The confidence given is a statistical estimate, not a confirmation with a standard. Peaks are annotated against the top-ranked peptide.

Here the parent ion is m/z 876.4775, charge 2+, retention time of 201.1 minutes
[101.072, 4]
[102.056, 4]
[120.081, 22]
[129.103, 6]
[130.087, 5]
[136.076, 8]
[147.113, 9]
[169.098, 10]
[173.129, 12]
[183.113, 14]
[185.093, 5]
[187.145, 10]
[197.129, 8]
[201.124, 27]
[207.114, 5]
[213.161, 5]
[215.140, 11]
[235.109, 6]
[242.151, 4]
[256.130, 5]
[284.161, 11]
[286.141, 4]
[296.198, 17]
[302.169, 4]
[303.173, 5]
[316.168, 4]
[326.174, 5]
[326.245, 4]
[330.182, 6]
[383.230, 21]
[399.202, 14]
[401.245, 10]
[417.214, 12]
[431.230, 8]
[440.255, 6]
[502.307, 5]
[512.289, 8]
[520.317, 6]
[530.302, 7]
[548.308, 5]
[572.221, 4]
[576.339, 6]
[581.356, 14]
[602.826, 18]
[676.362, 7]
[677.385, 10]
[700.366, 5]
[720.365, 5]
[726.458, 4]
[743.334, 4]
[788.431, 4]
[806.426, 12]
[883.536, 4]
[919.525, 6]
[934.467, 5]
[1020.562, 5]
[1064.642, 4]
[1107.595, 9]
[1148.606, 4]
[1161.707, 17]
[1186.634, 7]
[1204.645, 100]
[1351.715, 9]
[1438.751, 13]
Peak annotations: 147.11 [y1], 576.34 [y6], 677.39 [y7], 806.43 [y8], 1020.56 [y10], 1107.60 [y11], 1204.65 [y12], 602.83 [y12(2+)], 1351.72 [y13], 676.36 [y13(2+)], 1438.75 [y14], 201.12 [b2], 401.25 [b4], 548.31 [b5], 129.10 [y1-H2O], 130.09 [y1-NH3], 1186.63 [y12-H2O], 183.11 [b2-H2O], 296.20 [b3-H2O], 383.23 [b4-H2O], 530.30 [b5-H2O], 173.13 [a2], 520.32 [a5], 185.09 [int. PS], 187.15 [int. TL-CO], 197.13 [int. TL-H2O], 207.11 [int. SF-CO], 215.14 [int. TL], 235.11 [int. SF], 286.14 [int. PST], 120.08 [Imm-F]
ID: VTLSFPSTLQ(deam)TGTGTLK (almost certain, 99%)
Modifications: deamidation on Q10
Formula: C78H130N18O27
Theoretical neutral mass: 1750.9353 Da
Precursor mass error: +2.9 ppm
Matched intensity: 66%
Bond coverage: 10 of 16
Order not shown by the fragments: V1-T2, T8-L9, G12-L16

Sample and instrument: The analysed material came from Homo sapiens. The sample: material: cells; extract: HLA class I bound peptides (immunoprecipitation); fraction: SCX fraction 1. Fragmentation was carried out by HCD.